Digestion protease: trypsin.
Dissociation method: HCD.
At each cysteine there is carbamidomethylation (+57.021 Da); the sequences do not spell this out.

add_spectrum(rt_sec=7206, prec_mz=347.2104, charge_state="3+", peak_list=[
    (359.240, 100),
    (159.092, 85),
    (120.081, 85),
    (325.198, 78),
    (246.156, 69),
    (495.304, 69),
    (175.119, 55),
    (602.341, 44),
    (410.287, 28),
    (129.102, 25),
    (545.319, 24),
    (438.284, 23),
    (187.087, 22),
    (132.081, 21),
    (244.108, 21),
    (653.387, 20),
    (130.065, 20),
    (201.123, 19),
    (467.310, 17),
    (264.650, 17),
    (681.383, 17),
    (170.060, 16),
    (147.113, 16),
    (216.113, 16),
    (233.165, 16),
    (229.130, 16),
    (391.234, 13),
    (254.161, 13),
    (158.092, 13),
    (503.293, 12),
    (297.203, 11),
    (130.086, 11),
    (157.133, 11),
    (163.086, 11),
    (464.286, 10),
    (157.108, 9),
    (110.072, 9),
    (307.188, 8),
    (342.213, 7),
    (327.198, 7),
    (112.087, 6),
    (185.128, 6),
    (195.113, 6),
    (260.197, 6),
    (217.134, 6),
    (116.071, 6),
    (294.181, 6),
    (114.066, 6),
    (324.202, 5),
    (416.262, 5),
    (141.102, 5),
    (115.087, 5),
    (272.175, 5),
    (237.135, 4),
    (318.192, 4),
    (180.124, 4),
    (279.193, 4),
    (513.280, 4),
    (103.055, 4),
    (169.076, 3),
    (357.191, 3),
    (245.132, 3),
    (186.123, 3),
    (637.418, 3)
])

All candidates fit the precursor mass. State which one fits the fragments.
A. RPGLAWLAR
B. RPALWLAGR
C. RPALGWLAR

C fits best. Count the b and y ions that match: 8 for A, 6 for B and 11 for C.

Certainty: very strong
Labelled peaks: imm R-NH3 112.087; y1-H2O 157.108; internal AL-CO 157.133; y1-NH3 158.092; imm W 159.092; y1 175.119; y3²⁺ 180.124; internal AL 185.128; internal GW-CO 216.113; y2-NH3 229.130; b2-NH3 237.135; internal GW 244.108; y2 246.156; b2 254.161; y4-NH3²⁺ 264.650; a3 297.203; b3-H2O 307.188; b3 325.198; y3-NH3 342.213; internal LGW 357.191; y3 359.240; a4 410.287; b4 438.284; a5 467.310; b5 495.304; y4 545.319; y5 602.341; a6 653.387; b6 681.383